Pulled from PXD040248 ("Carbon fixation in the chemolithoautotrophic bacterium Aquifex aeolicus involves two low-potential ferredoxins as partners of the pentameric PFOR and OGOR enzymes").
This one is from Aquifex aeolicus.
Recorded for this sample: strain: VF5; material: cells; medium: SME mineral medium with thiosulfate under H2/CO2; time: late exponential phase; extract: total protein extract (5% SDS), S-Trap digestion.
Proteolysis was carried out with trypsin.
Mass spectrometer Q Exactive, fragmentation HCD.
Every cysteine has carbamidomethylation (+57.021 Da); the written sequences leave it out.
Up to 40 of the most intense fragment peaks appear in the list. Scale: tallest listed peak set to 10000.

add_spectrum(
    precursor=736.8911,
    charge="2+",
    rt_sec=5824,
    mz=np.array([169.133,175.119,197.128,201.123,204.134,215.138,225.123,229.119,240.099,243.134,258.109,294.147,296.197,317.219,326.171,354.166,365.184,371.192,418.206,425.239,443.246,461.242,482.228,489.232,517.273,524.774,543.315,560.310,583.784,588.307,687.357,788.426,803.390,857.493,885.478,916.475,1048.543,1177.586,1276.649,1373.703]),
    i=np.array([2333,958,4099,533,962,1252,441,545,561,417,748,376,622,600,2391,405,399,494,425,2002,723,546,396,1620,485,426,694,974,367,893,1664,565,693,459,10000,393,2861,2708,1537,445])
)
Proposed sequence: VPVEYPGTIVAGDR
Certainty: 99%
Calculated mass: 1471.7671 Da
Mass error: +0.4 ppm
Intensity explained: 82%
Protein match: Acriflavin resistance protein AcrE (acrE, O66917)
Protein positions: 56-69
Taxon: Aquifex aeolicus
Observed mass: 1471.768 Da
Cleavage: one end was not made by the enzyme
Labelled peaks: 885.478 y9, 197.128 b2, 1048.543 y10, 1177.586 y11, 326.171 int. PVE, 169.133 a2, 425.239 b4, 687.357 y13^2+, 489.232 int. PVEY, 1276.649 y12, 215.138 int. TI, 560.310 a5, 175.119 y1, 588.307 b5, 443.246 y9^2+, 296.197 b3, 788.426 y8, 229.119 int. VE, 201.123 int. VE-CO, 517.273 y5, 1373.703 y13, 524.774 y10^2+, 418.206 y4